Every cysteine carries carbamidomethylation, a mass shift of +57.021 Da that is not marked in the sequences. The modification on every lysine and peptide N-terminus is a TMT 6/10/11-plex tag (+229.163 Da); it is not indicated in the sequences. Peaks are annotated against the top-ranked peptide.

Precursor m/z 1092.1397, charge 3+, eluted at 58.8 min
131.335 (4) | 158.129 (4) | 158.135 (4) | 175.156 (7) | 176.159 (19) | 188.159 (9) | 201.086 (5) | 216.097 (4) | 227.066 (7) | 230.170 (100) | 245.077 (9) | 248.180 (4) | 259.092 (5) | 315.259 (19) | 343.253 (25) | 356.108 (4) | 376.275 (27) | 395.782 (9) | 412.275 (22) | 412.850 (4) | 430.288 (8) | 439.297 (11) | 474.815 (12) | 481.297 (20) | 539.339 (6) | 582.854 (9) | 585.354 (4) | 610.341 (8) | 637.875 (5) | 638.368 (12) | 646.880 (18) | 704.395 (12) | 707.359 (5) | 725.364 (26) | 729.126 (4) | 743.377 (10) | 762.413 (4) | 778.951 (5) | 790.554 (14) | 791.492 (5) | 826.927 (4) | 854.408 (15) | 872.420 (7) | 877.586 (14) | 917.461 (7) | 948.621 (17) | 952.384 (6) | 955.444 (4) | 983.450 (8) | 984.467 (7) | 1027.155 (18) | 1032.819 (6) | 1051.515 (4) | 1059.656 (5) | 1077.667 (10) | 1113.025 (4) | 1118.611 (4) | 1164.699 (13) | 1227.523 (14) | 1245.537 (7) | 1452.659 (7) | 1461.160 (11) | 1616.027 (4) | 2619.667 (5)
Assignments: y1+ +K = 376.275, y3+ +GK = 790.554, y3++ = 395.782, y4+ +S = 877.586, y4++ = 439.297, y5+ +A = 948.621, y5++ = 474.815, y6+ +E = 1077.667, y6++ = 539.339, b1+ +L = 343.253, b2+ +S = 430.288, y6-H2O+ = 1059.656, y8-H3PO4++ = 637.875, y13-H3PO4++ = 917.461, b2-H2O+ = 412.275, b5-H3PO4+ = 743.377, b6-H3PO4+ = 872.420, b6-H2O+ = 952.384, b9-H3PO4+ = 1245.537, a1+ = 315.259, internal ASG = 216.097, tag ion = 230.170
Peptide: LSS(+79.97)EDEEEDEAEDDQS(+79.97)EASGKK (prob. 0.70); alternatively LS(+79.97)SEDEEEDEAEDDQS(+79.97)EASGKK (prob. 0.20); alternatively LS(+79.97)S(+79.97)EDEEEDEAEDDQSEASGKK (prob. 0.05)
The fragments leave the site open.
From protein: Neuroguidin (NGDN, Q8NEJ9)
Position in protein: 141-162
Taxon: Homo sapiens

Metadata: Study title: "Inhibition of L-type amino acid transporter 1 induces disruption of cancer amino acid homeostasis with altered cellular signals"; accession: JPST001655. Sample origin: Homo sapiens. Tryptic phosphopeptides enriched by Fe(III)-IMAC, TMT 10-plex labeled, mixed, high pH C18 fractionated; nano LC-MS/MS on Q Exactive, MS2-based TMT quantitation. Experimental condition: material: biliary tract cancer cells; strain: KKU-100; time: 30 min; extract: Fe(III)-IMAC phosphopeptide enrichment. Cleavage enzyme: trypsin. The mass spectrometer used for acquisition was Q Exactive.